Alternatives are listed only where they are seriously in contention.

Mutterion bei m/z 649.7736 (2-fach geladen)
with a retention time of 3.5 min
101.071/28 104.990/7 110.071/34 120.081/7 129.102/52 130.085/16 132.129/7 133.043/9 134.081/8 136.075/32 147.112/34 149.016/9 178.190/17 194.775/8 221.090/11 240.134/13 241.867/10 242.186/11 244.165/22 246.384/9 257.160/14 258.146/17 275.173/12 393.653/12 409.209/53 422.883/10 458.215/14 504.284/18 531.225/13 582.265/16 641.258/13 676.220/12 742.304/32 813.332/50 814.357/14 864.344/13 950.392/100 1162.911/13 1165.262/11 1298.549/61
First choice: YGQHAC[+57.0215]FC[+57.0215]QK
Confidence in the match: 99%
PTMs: carbamidomethylation on C6 and carbamidomethylation on C8
Elemental formula: C55H79N17O16S2
Precursor error: -0.4 ppm
Backbone bonds with an ion: 8 of 9
Observed mass: 1297.533 Da
Residues whose order the peaks leave open: Y1-G2
What each peak is: 101.071 is imm Q, 110.071 is imm H, 120.081 is imm F, 129.102 is y1-H2O, 130.085 is y1-NH3, 133.043 is imm C(cam), 136.075 is imm Y, 147.112 is y1, 221.090 is b2, 257.160 is y2-H2O, 258.146 is y2-NH3, 275.173 is y2, 531.225 is y8-NH3 2+, 582.265 is y4, 641.258 is precursor-NH3 2+, 742.304 is y5, 813.332 is y6, 864.344 is b7, 950.392 is y7

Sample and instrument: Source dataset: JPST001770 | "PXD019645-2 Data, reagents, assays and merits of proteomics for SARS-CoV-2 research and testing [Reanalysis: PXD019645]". The peptides come from proteins digested with trypsin. The experiment used Orbitrap Fusion Lumos as its mass spectrometer.